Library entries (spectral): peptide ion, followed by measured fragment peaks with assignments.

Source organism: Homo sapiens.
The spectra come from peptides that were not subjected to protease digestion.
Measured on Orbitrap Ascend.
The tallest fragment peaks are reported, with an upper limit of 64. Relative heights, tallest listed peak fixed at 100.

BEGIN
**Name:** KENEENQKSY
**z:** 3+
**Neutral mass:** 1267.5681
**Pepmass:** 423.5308
| m/z | Intensität | Zuordnung |
| ---: | ---: | ---: |
| 112.051 | 64.5 |  |
| 119.049 | 19.5 |  |
| 126.284 | 15.0 |  |
| 129.102 | 92.5 |  |
| 130.086 | 14.4 |  |
| 136.076 | 100.0 | immonium Y |
| 145.897 | 14.2 |  |
| 152.209 | 13.7 |  |
| 165.055 | 37.9 |  |
| 165.373 | 14.5 |  |
| 182.082 | 28.4 | y1 |
| 182.177 | 15.4 |  |
| 184.910 | 17.4 |  |
| 192.077 | 18.5 |  |
| 226.082 | 20.8 |  |
| 240.135 | 43.1 | b2-H2O |
| 262.967 | 20.4 |  |
| 263.948 | 21.5 |  |
| 269.113 | 18.7 | y2 |
| 275.119 | 21.9 |  |
| 294.610 | 17.3 |  |
| 327.167 | 19.0 |  |
| 355.162 | 45.2 | b3-NH3 |
| 372.188 | 47.5 | b3 |
| 397.208 | 39.8 | y3 |
| 402.559 | 18.5 |  |
| 404.305 | 18.2 |  |
| 405.779 | 19.5 |  |
| 448.182 | 26.1 |  |
| 483.223 | 44.4 | b4-H2O |
| 484.204 | 28.8 | b4-NH3 |
| 501.232 | 39.3 | b4 |
| 508.243 | 25.5 | y4-NH3 |
| 630.272 | 27.5 | b5 |
| 807.056 | 26.8 |  |
END
Posterior probability: 99%

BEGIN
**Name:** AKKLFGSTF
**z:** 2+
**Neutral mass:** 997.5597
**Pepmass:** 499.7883
| m/z | Intensität | Zuordnung |
| ---: | ---: | ---: |
| 110.072 | 3.6 |  |
| 119.049 | 4.6 |  |
| 120.081 | 34.0 | immonium F |
| 129.102 | 43.5 |  |
| 136.076 | 49.4 |  |
| 159.114 | 3.5 |  |
| 165.055 | 14.2 |  |
| 166.087 | 27.8 | y1 |
| 173.129 | 5.1 |  |
| 182.082 | 22.5 |  |
| 183.113 | 3.8 | b2-NH3 |
| 187.109 | 3.5 |  |
| 187.144 | 8.0 |  |
| 197.129 | 10.8 |  |
| 200.140 | 10.2 | b2 |
| 201.124 | 4.9 |  |
| 215.139 | 10.6 |  |
| 249.124 | 6.9 | y2-H2O |
| 262.072 | 4.0 |  |
| 267.134 | 18.0 | y2 |
| 279.099 | 4.3 |  |
| 295.166 | 11.4 |  |
| 296.123 | 5.9 |  |
| 298.140 | 11.8 |  |
| 310.177 | 9.9 |  |
| 316.151 | 8.2 |  |
| 318.147 | 4.1 |  |
| 375.168 | 7.2 |  |
| 393.177 | 4.6 | y4-H2O |
| 394.244 | 6.6 |  |
| 399.239 | 3.5 |  |
| 408.242 | 4.7 | b8-H2O²⁺ |
| 441.318 | 8.0 | b4 |
| 442.719 | 4.5 |  |
| 455.247 | 8.3 |  |
| 464.269 | 5.8 | y8²⁺ |
| 477.187 | 3.5 |  |
| 482.076 | 3.6 |  |
| 483.247 | 4.1 |  |
| 538.218 | 5.4 |  |
| 558.259 | 3.8 | y5 |
| 562.273 | 7.1 |  |
| 571.276 | 3.5 |  |
| 588.391 | 8.1 | b5 |
| 590.269 | 23.0 |  |
| 645.410 | 5.9 | b6 |
| 675.360 | 7.7 |  |
| 703.353 | 22.3 |  |
| 714.434 | 4.2 | b7-H2O |
| 732.441 | 14.5 | b7 |
| 755.365 | 13.6 |  |
| 761.366 | 5.8 |  |
| 799.437 | 42.0 | y7 |
| 805.494 | 15.8 | a8 |
| 815.482 | 6.9 | b8-H2O |
| 833.491 | 26.5 | b8 |
| 838.422 | 11.4 |  |
| 866.421 | 13.5 |  |
| 884.435 | 6.6 |  |
| 952.567 | 6.7 |  |
| 962.550 | 22.0 |  |
| 980.564 | 7.1 |  |
| 998.572 | 100.0 | precursor |
| 1113.456 | 6.5 |  |
END
Posterior probability: 99%

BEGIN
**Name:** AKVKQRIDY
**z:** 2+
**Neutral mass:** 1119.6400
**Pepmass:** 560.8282
| m/z | Intensität | Zuordnung |
| ---: | ---: | ---: |
| 110.072 | 1.9 |  |
| 119.049 | 1.5 |  |
| 123.044 | 1.6 |  |
| 126.055 | 2.8 |  |
| 129.102 | 11.5 |  |
| 136.076 | 16.0 | immonium Y |
| 144.066 | 4.5 |  |
| 147.044 | 1.5 |  |
| 165.055 | 11.2 |  |
| 171.077 | 1.9 |  |
| 182.082 | 21.9 | y1 |
| 189.087 | 11.7 |  |
| 199.072 | 7.0 |  |
| 200.140 | 3.2 | b2 |
| 217.082 | 4.2 |  |
| 235.119 | 6.3 |  |
| 239.103 | 10.6 |  |
| 299.209 | 1.8 | b3 |
| 310.177 | 1.7 |  |
| 314.098 | 3.9 |  |
| 340.151 | 1.5 |  |
| 385.188 | 6.2 |  |
| 450.211 | 2.1 |  |
| 478.758 | 2.4 |  |
| 479.294 | 3.6 |  |
| 511.788 | 11.4 |  |
| 528.819 | 2.1 |  |
| 533.249 | 3.5 |  |
| 551.256 | 3.0 |  |
| 551.801 | 2.1 |  |
| 552.304 | 3.6 |  |
| 590.268 | 2.5 |  |
| 608.281 | 4.7 |  |
| 666.283 | 1.6 |  |
| 667.270 | 1.9 |  |
| 692.302 | 4.5 |  |
| 694.353 | 2.6 | y5 |
| 698.432 | 5.1 |  |
| 740.445 | 1.8 |  |
| 763.300 | 2.0 |  |
| 771.343 | 3.7 |  |
| 772.335 | 2.5 |  |
| 781.313 | 3.0 |  |
| 789.355 | 20.0 |  |
| 808.375 | 1.6 |  |
| 811.513 | 6.7 |  |
| 822.448 | 9.0 | y6 |
| 864.349 | 3.6 |  |
| 882.359 | 6.3 |  |
| 890.473 | 2.6 |  |
| 903.343 | 1.5 |  |
| 904.381 | 6.5 |  |
| 908.479 | 3.0 |  |
| 921.388 | 7.9 |  |
| 921.514 | 11.0 | y7 |
| 922.358 | 3.4 |  |
| 939.382 | 13.0 |  |
| 939.610 | 20.3 |  |
| 1021.566 | 37.5 |  |
| 1039.585 | 2.3 |  |
| 1049.609 | 4.2 | y8 |
| 1055.627 | 10.2 |  |
| 1120.554 | 5.9 |  |
| 1120.655 | 100.0 | precursor |
END
Posterior probability: 99%

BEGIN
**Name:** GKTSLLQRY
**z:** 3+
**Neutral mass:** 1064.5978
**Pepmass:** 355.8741
| m/z | Intensität | Zuordnung |
| ---: | ---: | ---: |
| 120.081 | 3.3 |  |
| 129.102 | 11.1 |  |
| 136.076 | 7.7 | immonium Y |
| 165.055 | 3.2 |  |
| 165.101 | 3.4 |  |
| 173.129 | 3.4 |  |
| 175.119 | 2.8 |  |
| 182.081 | 5.1 | y1 |
| 186.124 | 10.6 | b2 |
| 199.181 | 2.6 |  |
| 209.092 | 2.7 |  |
| 221.145 | 3.7 |  |
| 225.135 | 4.5 |  |
| 237.160 | 2.4 |  |
| 251.114 | 4.3 |  |
| 267.157 | 3.5 |  |
| 268.141 | 9.8 |  |
| 268.979 | 4.6 |  |
| 269.161 | 2.2 | b3-H2O |
| 284.161 | 5.3 |  |
| 285.010 | 12.5 |  |
| 286.152 | 9.2 |  |
| 287.172 | 2.8 | b3 |
| 290.167 | 2.2 | y4²⁺ |
| 299.208 | 2.6 |  |
| 303.178 | 22.1 |  |
| 319.691 | 3.1 |  |
| 321.156 | 5.4 | y2-NH3 |
| 338.183 | 11.5 | y2 |
| 340.039 | 2.4 |  |
| 351.203 | 2.2 |  |
| 374.204 | 11.1 | b4 |
| 386.240 | 2.2 |  |
| 402.246 | 3.2 |  |
| 416.263 | 9.4 |  |
| 420.721 | 4.4 |  |
| 431.205 | 4.8 |  |
| 440.251 | 2.2 |  |
| 441.283 | 2.3 |  |
| 448.230 | 4.8 | y3-H2O |
| 449.214 | 20.6 | y3-NH3 |
| 451.268 | 3.6 |  |
| 452.250 | 4.6 |  |
| 458.262 | 2.6 |  |
| 459.294 | 23.4 | a5 |
| 466.241 | 100.0 | y3 |
| 469.278 | 12.6 | b5-H2O |
| 477.263 | 2.3 |  |
| 487.288 | 18.9 | b5 |
| 501.293 | 4.0 |  |
| 502.314 | 3.3 |  |
| 527.355 | 3.2 |  |
| 538.950 | 9.9 |  |
| 539.305 | 12.4 |  |
| 544.289 | 2.5 |  |
| 562.300 | 4.7 | y4-NH3 |
| 569.328 | 9.1 |  |
| 571.013 | 47.9 |  |
| 572.378 | 5.2 |  |
| 579.326 | 40.4 | y4 |
| 599.042 | 5.0 |  |
| 638.376 | 2.7 |  |
| 753.402 | 3.2 |  |
| 840.432 | 3.9 |  |
END
Posterior probability: 99%